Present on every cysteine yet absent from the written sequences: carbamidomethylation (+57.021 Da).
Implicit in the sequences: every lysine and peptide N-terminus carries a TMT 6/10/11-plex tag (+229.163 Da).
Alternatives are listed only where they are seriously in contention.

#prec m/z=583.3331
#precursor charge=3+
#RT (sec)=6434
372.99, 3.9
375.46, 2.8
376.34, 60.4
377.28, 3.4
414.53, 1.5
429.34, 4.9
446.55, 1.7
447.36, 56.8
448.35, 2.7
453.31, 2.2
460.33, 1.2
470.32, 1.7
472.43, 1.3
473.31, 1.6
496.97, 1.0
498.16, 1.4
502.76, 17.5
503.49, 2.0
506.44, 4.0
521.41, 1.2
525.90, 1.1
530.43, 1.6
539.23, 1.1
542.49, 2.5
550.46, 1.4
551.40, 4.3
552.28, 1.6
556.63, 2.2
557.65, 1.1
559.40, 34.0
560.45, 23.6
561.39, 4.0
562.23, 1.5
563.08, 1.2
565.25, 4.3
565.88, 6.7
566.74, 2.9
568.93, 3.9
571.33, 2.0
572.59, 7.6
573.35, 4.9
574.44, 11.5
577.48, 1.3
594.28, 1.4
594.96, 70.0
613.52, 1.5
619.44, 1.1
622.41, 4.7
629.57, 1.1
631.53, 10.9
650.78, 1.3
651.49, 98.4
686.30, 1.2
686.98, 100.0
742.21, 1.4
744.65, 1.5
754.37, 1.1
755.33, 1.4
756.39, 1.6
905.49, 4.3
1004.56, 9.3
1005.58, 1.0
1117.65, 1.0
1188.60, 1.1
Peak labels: [(686.98, "b11^2"), (651.49, "b10^2"), (594.96, "b9^2"), (376.34, "y1"), (447.36, "y2"), (559.40, "b8^2"), (560.45, "y3"), (502.76, "b7^2"), (631.53, "y4"), (1004.56, "b7"), (429.34, "y2-18"), (551.40, "y8^2"), (905.49, "b6"), (561.39, "y3 iso1"), (372.99, "y5^2"), (377.28, "y1 iso1"), (448.35, "y2 iso1"), (453.31, "b6^2"), (1005.58, "b7 iso1")]
Putative IDs:
1. QSSDEEVIALAK (99%)
Mods: only the fixed ones
Chemical formula: C70[13C]8H132N16[15N]2O26
Error: +0.3 ppm
Explained intensity: 83%
Cleavages seen: 7 of 11
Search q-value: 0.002
Protein: Transcription elongation factor A protein 2 (TCEA2, Q15560)
Residues: 59-70
Observed mass: 1746.977 Da

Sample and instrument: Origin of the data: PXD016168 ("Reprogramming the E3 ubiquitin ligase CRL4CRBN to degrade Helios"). Source species: Homo sapiens. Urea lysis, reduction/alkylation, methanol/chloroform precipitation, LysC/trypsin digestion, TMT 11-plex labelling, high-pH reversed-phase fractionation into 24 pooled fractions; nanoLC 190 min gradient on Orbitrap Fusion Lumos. The sample: run type: fraction series; strain: Jurkat; material: cells; health: T-cell acute lymphoblastic leukemia cell line; time: 4 hours; tmt channels: vehicle (DMSO) x3, ALV1 1 µM, ALV2 1 µM; fraction: 13. Cleavage enzyme: trypsin. Recorded with CID fragmentation (instrument: Orbitrap Fusion Lumos). Fragments were measured at unit resolution, so match them within 0.5 m/z.